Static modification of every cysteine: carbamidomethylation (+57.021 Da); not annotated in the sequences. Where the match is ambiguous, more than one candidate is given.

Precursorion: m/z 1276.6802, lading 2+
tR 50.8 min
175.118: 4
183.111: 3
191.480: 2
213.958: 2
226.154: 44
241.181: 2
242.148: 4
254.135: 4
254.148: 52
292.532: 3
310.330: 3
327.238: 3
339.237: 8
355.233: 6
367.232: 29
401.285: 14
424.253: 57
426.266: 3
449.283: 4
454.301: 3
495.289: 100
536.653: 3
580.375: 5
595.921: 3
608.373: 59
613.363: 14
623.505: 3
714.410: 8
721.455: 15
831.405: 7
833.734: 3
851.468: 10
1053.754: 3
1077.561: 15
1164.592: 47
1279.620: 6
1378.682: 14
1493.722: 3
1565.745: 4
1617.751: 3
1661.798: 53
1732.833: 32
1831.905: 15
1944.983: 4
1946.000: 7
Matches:
1. [Delta:H(2)C(2)]-NIIGALLVAPADVDSPEHTPDIIR 90%
Modified residues: an acetaldehyde adduct on the N-terminus | Intensity explained: 92% | Cleavages seen: 18 of 23 | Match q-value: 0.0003 | Source protein: Alpha/beta hydrolase (Fjoh_2197, A5FHV2) | Species: Flavobacterium johnsoniae | Neutral mass: 2551.346 Da | Stretches of unproven order: N1-I2, P10-A11, P16-E17, P20-D21
Peak annotations: 175.12: y1 | 401.29: y3 | 613.36: y5 | 714.41: y6 | 851.47: y7 | 1077.56: y9 | 1164.59: y10 | 1279.62: y11 | 1378.68: y12 | 1493.72: y13 | 1661.80: y15 | 831.41: y15^2 | 1732.83: y16 | 1831.91: y17 | 1944.98: y18 | 254.15: b2 | 367.23: b3 | 424.25: b4 | 495.29: b5 | 608.37: b6 | 721.46: b7 | 226.15: a2 | 339.24: a3 | 580.38: a6 | 242.15: internal-IGA | 355.23: internal-IIGA | 1946.00: y18 M+1

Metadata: The sample was sourced from Flavobacterium johnsoniae UW101. Cells fractionated into membrane, soluble and culture fluid; SDS-PAGE, 12 gel bands excised, in-gel trypsin digestion; label-free LC-MS/MS on Orbitrap Fusion Lumos. Sample details: strain: UW101; material: soluble fraction; extract: SDS-PAGE gel bands, trypsin digest. Proteolysis: trypsin. The mass spectrometer was Orbitrap Fusion Lumos.